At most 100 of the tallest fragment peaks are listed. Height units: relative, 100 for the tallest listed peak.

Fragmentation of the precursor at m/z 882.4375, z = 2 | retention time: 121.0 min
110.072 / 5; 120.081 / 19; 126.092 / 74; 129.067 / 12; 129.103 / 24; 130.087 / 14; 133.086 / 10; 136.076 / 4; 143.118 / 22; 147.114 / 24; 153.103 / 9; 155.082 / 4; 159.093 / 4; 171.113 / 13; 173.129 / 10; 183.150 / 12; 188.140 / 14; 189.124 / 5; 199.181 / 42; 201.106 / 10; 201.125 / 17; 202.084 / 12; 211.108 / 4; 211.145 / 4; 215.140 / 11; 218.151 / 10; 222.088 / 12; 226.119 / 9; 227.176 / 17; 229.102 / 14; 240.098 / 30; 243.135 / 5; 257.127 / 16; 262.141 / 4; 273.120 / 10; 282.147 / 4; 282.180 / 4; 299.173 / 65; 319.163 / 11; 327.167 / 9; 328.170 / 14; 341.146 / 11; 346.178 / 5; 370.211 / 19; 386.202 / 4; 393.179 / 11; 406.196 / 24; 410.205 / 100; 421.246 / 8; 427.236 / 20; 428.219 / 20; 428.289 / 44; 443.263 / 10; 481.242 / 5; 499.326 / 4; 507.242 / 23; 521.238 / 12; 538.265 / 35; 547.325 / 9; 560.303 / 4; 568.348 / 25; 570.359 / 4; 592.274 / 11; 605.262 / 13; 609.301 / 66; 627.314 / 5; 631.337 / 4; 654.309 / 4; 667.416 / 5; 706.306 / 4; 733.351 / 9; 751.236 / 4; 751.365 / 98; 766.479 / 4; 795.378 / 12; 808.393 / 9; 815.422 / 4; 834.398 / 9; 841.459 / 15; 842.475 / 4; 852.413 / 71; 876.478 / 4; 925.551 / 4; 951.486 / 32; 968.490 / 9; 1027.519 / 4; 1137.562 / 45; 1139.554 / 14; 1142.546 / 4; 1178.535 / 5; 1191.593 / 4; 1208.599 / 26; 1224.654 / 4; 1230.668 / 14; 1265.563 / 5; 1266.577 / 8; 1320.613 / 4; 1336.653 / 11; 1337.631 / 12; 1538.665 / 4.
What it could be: {"EQK[Acetyl]QAWVTPFTSGDK": "low", "[Acetyl]-EQKQAWVTPFTSGDK": "very low"}
Precursor neutral mass: 1762.860 Da
Fragment ions (best match): 147.114 y1+ | 262.141 y2+ | 319.163 y3+ | 406.196 y4+ | 507.242 y5+ | 654.309 y6+ | 751.365 y7+ | 852.413 y8+ | 951.486 y9+ | 1137.562 y10+ | 1208.599 y11+ | 1336.653 y12+ | 428.219 b3+ | 627.314 b5+ | 129.103 y1-H2O+ | 130.087 y1-NH3+ | 733.351 y7-H2O+ | 834.398 y8-H2O+ | 240.098 b2-H2O+ | 410.205 b3-H2O+ | 538.265 b4-H2O+ | 609.301 b5-H2O+ | 795.378 b6-H2O+ | 173.129 internal VT-CO | 201.125 internal VT | 299.173 internal QK[Acetyl] | 328.170 internal TPF-H2O | 346.178 internal TPF | 370.211 internal K[Acetyl]QA | 393.179 internal FTSG | 605.262 internal PFTSGD | 120.081 imm. F | 126.092 imm. K(ac)-NH3 | 143.118 imm. K(ac) | 159.093 imm. W

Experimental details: The sample was obtained from Homo sapiens. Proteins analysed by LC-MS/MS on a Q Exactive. Recorded for this sample: method: Q Exactive, LC-MS/MS. Digestion enzyme: trypsin. Fragmented using HCD.